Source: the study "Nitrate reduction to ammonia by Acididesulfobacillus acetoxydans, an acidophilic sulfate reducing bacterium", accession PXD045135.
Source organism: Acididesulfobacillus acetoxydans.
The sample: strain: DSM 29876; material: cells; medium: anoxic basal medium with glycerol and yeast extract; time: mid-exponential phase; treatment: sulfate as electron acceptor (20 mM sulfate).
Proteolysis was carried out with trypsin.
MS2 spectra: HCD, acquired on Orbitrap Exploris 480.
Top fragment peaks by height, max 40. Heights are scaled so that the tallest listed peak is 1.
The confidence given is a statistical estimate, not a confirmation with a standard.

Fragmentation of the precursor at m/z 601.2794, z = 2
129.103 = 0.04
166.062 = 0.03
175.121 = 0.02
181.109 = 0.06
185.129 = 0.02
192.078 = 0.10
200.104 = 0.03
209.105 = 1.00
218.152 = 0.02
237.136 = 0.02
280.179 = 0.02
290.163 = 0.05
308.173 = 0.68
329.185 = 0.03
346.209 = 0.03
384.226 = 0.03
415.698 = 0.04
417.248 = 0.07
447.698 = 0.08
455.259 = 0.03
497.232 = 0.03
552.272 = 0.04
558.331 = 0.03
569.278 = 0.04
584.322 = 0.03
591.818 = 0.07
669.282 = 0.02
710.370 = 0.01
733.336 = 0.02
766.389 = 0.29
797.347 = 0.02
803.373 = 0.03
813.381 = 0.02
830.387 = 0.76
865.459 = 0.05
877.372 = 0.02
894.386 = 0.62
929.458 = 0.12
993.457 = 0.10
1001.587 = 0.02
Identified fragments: y1 +R = 175.121; y5 = 669.282; y7 +PQ = 894.386; y7++ = 447.698; y8 +V = 993.457; y8++ = 497.232; b2 +AH = 209.105; b3 +V = 308.173; y6-CH4SO = 733.336; y7-CH4SO = 830.387; y7-NH3 = 877.372; y7-CH4SO++ = 415.698; y8-CH4SO = 929.458; b3-H2O = 290.163; a2 = 181.109; a3 = 280.179; prec-CH4SO++ = 569.278; int QA = 200.104; int HV = 237.136
Candidates, best first:
#1 AHVPQAEM(ox)M(ox)R, fairly confident
Calculated monoisotopic mass: 1200.5380 Da
Error: +5.2 ppm
Backbone bonds with an ion: 4 of 9
From protein: Elongation factor G (DEACI_2069, A0A8S0VWZ4)
Protein positions: 621-630
Organism: Acididesulfobacillus acetoxydans
Neutral mass: 1200.544 Da